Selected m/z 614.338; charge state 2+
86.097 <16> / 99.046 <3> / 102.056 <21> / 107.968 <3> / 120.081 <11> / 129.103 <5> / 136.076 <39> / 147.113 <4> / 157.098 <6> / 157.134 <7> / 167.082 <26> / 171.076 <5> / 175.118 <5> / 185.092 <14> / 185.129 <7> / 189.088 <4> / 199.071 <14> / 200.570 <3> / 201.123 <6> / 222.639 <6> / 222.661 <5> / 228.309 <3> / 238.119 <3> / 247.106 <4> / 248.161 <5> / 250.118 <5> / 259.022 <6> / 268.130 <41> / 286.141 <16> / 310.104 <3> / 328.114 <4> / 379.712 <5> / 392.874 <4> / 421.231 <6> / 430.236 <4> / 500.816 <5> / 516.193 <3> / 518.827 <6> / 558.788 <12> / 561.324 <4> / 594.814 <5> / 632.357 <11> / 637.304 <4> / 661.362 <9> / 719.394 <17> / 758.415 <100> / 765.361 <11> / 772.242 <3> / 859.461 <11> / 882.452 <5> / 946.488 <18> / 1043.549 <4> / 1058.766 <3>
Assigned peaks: 86.097 immonium L/I, 157.134 a2, 175.118 y1, 185.129 b2, 268.130 internal-PST-H2O, 286.141 internal-PST, 379.712 y8++, 421.231 y9-H2O++, 430.236 y9++, 661.362 y7, 758.415 y8, 859.461 y9, 946.488 y10, 1043.549 y11
Sequence: IAPSTPGSLSAAR, 0.99
Bond coverage: 6 of 12; Source protein: Branched-chain-amino-acid aminotransferase (BJF96_g6365, A0A444RRT8); Neutral mass: 1226.661 Da; Residues the ladder does not order: I1-A2, G7-A12

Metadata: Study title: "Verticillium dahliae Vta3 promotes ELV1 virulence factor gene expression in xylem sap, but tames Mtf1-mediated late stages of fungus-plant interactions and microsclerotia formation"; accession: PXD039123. This sample is of Verticillium dahliae JR2 origin. The study examines how the transcription factor Vta3 of the tomato wilt fungus Verticillium dahliae controls virulence genes and the regulator Mtf1. For proteomics, GFP-Trap pull-downs from the wild type, a free-GFP strain and a Vta3-GFP strain tested whether Mtf1 co-purifies with Vta3. Mycelium grown 5 days in potato dextrose medium; protein extraction, GFP-Trap agarose pull-down, chloroform-methanol extraction, trypsin digest with RapiGest, StageTip cleanup; nanoLC-MS/MS on Q Exactive HF (HCD), MaxQuant/Perseus label-free analysis. Conditions of this sample: strain: JR2; material: mycelium; medium: potato dextrose medium; time: 5 days growth; extract: GFP-Trap pull-down eluate. The digestion used trypsin. MS used: Q Exactive HF. Processing: isotope clusters collapsed and converted to charge 1; other peaks left as measured.